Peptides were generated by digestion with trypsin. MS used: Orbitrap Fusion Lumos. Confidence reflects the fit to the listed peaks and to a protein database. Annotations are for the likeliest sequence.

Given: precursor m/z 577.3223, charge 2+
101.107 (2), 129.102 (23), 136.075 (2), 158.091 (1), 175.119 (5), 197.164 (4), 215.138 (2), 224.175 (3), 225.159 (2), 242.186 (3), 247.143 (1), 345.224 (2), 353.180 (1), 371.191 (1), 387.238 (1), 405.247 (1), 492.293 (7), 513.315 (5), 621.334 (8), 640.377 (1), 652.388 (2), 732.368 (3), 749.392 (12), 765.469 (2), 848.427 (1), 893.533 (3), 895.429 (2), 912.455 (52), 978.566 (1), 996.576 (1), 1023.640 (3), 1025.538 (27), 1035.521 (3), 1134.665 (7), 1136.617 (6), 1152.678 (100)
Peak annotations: y7 at 912.455, y8 at 1025.538, y6 at 749.392, y5 at 621.334, y4 at 492.293, y1 at 175.119, b2 at 242.186, b2-H2O at 224.175, y6-NH3 at 732.368, immonium Y at 136.075, y3 at 345.224, y7-NH3 at 895.429, b2-NH3 at 225.159, a1 at 101.107, y1-NH3 at 158.091, b3 at 405.247, b3-H2O at 387.238, b7-H2O at 848.427
Match: KLYQEFGIR - very high, 99%
PTMs: none; Theoretical neutral mass: 1152.6291 Da; Precursor error: +0.8 ppm; Share of listed intensity explained: 44%; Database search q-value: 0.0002; Order not fixed by the main ion series: G7-I8